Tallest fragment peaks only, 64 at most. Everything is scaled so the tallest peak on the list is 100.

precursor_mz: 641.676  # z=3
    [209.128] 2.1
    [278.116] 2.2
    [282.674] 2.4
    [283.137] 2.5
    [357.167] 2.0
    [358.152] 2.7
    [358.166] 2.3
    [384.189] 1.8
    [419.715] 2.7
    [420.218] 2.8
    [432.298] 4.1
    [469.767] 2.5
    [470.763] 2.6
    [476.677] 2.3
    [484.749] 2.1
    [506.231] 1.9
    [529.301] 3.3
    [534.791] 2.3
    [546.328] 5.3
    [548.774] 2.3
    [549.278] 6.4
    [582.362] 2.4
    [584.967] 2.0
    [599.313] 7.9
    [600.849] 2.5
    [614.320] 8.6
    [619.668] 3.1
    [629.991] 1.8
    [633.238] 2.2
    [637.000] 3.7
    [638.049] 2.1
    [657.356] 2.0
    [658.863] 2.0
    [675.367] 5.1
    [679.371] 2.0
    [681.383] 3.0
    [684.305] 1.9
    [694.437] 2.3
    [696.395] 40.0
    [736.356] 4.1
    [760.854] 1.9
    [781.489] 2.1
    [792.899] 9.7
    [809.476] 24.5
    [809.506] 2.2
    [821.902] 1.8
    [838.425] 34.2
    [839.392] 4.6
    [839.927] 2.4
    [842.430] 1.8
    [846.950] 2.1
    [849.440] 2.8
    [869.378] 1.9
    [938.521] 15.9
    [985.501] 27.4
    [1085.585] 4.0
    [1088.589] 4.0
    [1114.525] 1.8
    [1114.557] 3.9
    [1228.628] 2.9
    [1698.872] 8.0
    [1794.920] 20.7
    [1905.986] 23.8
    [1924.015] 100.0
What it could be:
* KPLIEDIEFYEDKGVK | 0.99
Share of listed intensity explained: 52%
Backbone bonds with an ion: 10 of 15
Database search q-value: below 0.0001
From protein: Ferredoxin--NADP reductase (Fjoh_1507, A5FJT9)
Location: 125-140
Order not shown by the fragments: E5-D6, D12-K16
Labelled peaks:
    [209.128] 2.1 (b(2)-NH3)
    [278.116] 2.2 (?)
    [282.674] 2.4 (b(5)-NH3^2)
    [283.137] 2.5 (?)
    [357.167] 2.0 (?)
    [358.152] 2.7 (?)
    [358.166] 2.3 (?)
    [384.189] 1.8 (?)
    [419.715] 2.7 (y(7)^2)
    [420.218] 2.8 (y(7)^2 iso1)
    [432.298] 4.1 (?)
    [469.767] 2.5 (b(8)^2)
    [470.763] 2.6 (?)
    [476.677] 2.3 (?)
    [484.749] 2.1 (y(8)-NH3^2)
    [506.231] 1.9 (?)
    [529.301] 3.3 (y(5)-NH3)
    [534.791] 2.3 (b(9)-NH3^2)
    [546.328] 5.3 (y(5))
    [548.774] 2.3 (y(9)-H2O^2)
    [549.278] 6.4 (?)
    [582.362] 2.4 (?)
    [584.967] 2.0 (?)
    [599.313] 7.9 (?)
    [600.849] 2.5 (?)
    [614.320] 8.6 (y(10)^2)
    [619.668] 3.1 (?)
    [629.991] 1.8 (?)
    [633.238] 2.2 (?)
    [637.000] 3.7 (?)
    [638.049] 2.1 (?)
    [657.356] 2.0 (y(6)-H2O)
    [658.863] 2.0 (?)
    [675.367] 5.1 (y(6))
    [679.371] 2.0 (b(6)-NH3)
    [681.383] 3.0 (internal PLIEDI)
    [684.305] 1.9 (?)
    [694.437] 2.3 (?)
    [696.395] 40.0 (b(6))
    [736.356] 4.1 (y(12)^2)
    [760.854] 1.9 (?)
    [781.489] 2.1 (a(7))
    [792.899] 9.7 (y(13)^2)
    [809.476] 24.5 (b(7))
    [809.506] 2.2 (?)
    [821.902] 1.8 (?)
    [838.425] 34.2 (y(7))
    [839.392] 4.6 (?)
    [839.927] 2.4 (?)
    [842.430] 1.8 (?)
    [846.950] 2.1 (?)
    [849.440] 2.8 (y(14)^2)
    [869.378] 1.9 (?)
    [938.521] 15.9 (b(8))
    [985.501] 27.4 (y(8))
    [1085.585] 4.0 (b(9))
    [1088.589] 4.0 (?)
    [1114.525] 1.8 (?)
    [1114.557] 3.9 (y(9))
    [1228.628] 2.9 (?)
    [1698.872] 8.0 (?)
    [1794.920] 20.7 (y(15))
    [1905.986] 23.8 (?)
    [1924.015] 100.0 (?)

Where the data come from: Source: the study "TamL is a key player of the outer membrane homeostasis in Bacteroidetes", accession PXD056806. The origin of the sample is Flavobacterium johnsoniae. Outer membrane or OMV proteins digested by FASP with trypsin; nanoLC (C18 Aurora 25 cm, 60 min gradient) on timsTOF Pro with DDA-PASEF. Recorded for this sample: medium: CYE medium. Proteolysis: trypsin. The measurements were made on timsTOF Pro.